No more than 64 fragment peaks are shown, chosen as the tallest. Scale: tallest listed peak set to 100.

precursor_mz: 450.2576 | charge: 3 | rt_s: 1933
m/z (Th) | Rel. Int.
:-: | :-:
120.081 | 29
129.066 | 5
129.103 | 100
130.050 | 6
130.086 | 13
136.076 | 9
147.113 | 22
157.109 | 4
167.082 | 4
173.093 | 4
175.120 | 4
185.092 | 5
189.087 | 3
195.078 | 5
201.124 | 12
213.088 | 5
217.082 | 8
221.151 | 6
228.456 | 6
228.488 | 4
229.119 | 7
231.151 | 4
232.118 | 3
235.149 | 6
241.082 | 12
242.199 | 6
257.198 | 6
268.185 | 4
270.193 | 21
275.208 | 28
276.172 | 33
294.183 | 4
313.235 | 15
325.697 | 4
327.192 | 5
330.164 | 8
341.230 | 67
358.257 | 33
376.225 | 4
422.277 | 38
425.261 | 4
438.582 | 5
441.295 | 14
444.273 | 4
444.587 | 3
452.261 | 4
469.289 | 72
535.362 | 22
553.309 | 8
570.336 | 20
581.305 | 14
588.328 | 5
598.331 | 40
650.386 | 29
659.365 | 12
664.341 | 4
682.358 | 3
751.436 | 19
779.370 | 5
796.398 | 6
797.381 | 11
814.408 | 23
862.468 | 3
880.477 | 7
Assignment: RLAQETDIFKK (0.99)
Modifications: none; Theoretical neutral mass: 1347.7510 Da; Precursor mass error: -0.1 ppm; Bonds covered: 9 of 10; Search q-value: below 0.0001; Order not fixed by the main ion series: R1-L2
Peak assignments:
* 147.113 = y1
* 275.208 = y2
* 422.277 = y3
* 535.362 = y4
* 268.185 = y4^2
* 650.386 = y5
* 325.697 = y5^2
* 751.436 = y6
* 376.225 = y6^2
* 880.477 = y7
* 270.193 = b2
* 341.230 = b3
* 469.289 = b4
* 235.149 = b4^2
* 598.331 = b5
* 814.408 = b7
* 129.103 = y1-H2O
* 130.086 = y1-NH3
* 257.198 = y2-H2O
* 862.468 = y7-H2O
* 452.261 = b4-NH3
* 581.305 = b5-NH3
* 682.358 = b6-NH3
* 796.398 = b7-H2O
* 797.381 = b7-NH3
* 242.199 = a2
* 313.235 = a3
* 441.295 = a4
* 570.336 = a5
* 444.587 = prec-NH3^3
* 189.087 = int. TD-CO
* 201.124 = int. DI-CO
* 217.082 = int. TD
* 229.119 = int. DI
* 276.172 = int. FK
* 330.164 = int. TDI
* 120.081 = imm. F

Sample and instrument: Source organism: Homo sapiens. The sample: strain: HEK-293T; material: nuclear extract; extract: mNeonGreen-Trap immunoprecipitation. Digestion of the proteins employed trypsin. MS/MS on Orbitrap Exploris 480, fragmentation by HCD.